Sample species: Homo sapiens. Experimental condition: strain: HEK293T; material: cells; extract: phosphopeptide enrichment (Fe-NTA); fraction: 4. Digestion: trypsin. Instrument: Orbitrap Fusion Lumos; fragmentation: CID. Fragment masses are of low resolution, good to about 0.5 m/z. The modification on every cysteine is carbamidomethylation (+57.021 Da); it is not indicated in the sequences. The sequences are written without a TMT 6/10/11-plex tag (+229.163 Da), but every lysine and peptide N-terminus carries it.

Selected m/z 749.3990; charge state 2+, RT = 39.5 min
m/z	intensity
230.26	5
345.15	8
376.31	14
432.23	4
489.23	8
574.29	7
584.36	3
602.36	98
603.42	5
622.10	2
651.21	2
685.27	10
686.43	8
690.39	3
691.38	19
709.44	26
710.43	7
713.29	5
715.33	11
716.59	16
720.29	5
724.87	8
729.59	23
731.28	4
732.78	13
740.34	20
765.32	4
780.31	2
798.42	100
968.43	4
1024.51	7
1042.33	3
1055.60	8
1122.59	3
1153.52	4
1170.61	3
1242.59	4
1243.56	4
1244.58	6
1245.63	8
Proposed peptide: DSGIIT[+79.9663]PEK
Match confidence: 99%
Modified residues: phosphorylation on T6
Monoisotopic mass: 1496.7893 Da
Precursor error: -3.9 ppm
Matched intensity: 62%
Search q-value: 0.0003
From protein: Isoform 2 of Zinc finger homeobox protein 4 (ZFHX4, Q86UP3-2)
Residues: 1169-1177
Protein's organism: Homo sapiens
What each peak is:
376.31,y1
1153.52,y8
345.15,b1
432.23,b2
489.23,b3
715.33,b5
1122.59,b8
685.27,y4-98
765.32,y4-18
1055.60,y8-98
1024.51,b8-98
574.29,a4
602.36,y3 or b4
798.42,b6-98 or y5-98
740.34,precursor-18(2+)